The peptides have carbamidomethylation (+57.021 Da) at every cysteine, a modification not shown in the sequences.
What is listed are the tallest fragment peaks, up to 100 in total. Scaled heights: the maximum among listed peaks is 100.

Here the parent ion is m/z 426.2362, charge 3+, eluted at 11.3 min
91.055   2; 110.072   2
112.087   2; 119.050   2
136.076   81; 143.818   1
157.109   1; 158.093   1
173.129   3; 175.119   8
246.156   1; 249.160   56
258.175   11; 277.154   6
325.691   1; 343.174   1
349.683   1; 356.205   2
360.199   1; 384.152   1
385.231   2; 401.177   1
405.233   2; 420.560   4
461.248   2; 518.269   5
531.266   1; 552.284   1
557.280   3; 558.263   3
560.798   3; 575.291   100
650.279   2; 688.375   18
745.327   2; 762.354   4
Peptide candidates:
* RQAYQDIARR	90%
Modifications: none
Error: +5.6 ppm
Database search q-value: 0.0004
Protein: DUF1318 domain-containing protein (NITINOP_2602, A0A0S4KYE8)
Location: 67-76
Taxon: Candidatus Nitrospira
Residues the ladder does not order: Q2-A3, Y4-D6, I7-R9
Marked peaks:
  175.119 y1
  258.175 y4(2+)
  461.248 y7(2+)
  560.798 y9(2+)
  356.205 b3
  762.354 b6
  157.109 y1-H2O
  158.093 y1-NH3
  385.231 y3-NH3
  552.284 y9-NH3(2+)
  745.327 b6-NH3
  420.560 parent-NH3(3+)
  112.087 imm R-NH3
  136.076 imm Y

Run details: Sampled organism(s): Candidatus Nitrospira inopinata. Proteomics of the comammox bacterium Nitrospira inopinata grown on guanidine or ammonium as sole substrate. The design compares protein expression between the two substrate treatments, with replicate cultures. Proteins were subjected to digestion with trypsin. Peptides were fragmented with HCD and the spectra were recorded on Q Exactive HF.